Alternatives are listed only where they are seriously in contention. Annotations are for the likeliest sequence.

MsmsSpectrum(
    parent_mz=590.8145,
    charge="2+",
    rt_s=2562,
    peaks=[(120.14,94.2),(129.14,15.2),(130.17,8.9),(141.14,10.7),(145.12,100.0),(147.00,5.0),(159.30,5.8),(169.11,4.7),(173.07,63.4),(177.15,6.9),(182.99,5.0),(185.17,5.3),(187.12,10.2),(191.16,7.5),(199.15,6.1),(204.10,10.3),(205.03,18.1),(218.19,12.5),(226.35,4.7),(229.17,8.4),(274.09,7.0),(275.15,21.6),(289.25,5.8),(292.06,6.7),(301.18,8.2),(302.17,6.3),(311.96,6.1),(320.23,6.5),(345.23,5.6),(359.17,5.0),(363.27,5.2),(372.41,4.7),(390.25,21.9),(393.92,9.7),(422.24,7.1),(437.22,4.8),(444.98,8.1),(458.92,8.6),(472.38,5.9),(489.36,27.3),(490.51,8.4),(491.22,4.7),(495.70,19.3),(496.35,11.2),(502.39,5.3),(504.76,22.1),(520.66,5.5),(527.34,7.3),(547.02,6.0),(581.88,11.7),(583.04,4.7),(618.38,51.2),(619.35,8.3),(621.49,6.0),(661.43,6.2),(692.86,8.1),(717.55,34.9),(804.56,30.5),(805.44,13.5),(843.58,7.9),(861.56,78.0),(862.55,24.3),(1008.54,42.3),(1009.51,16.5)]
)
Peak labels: y2 +AK (218.19), y3 +A (289.25), y4 +T (390.25), y5 +V (489.36), y6 +E (618.38), y7 +V (717.55), y8 +S (804.56), y9 +G (861.56), y10 +F (1008.54), y10++ (504.76), b2 +TA (173.07), b3 +F (320.23), y1-H2O (129.14), y5-NH3 (472.38), y8-H2O++ (393.92), y9-H2O (843.58), b4-H2O (359.17), a2 (145.12), prec-H2O++ (581.88), imm. F (120.14), y5 13C (490.51), y6 13C (619.35), y8 13C (805.44), y9 13C (862.55), y10 13C (1009.51)
Peptide: TAFGSVEVTAAK 99%
Molecular formula: C52H85N13O18
Precursor mass error: +0.8 ppm
Explained intensity: 70%
Species: Methylorubrum extorquens
Order taken from the database: T1-A2, A11-K12

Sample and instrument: In terms of species, the sample is from Methylorubrum extorquens PA1. Conditions of this sample: strain: PA1; material: bacterial cells; setting: in planta (Arabidopsis thaliana phyllosphere). Digestion: trypsin. Precursors were fragmented using HCD; instrument: Orbitrap Fusion. Low-resolution MS/MS; allow 0.5 m/z on fragment masses.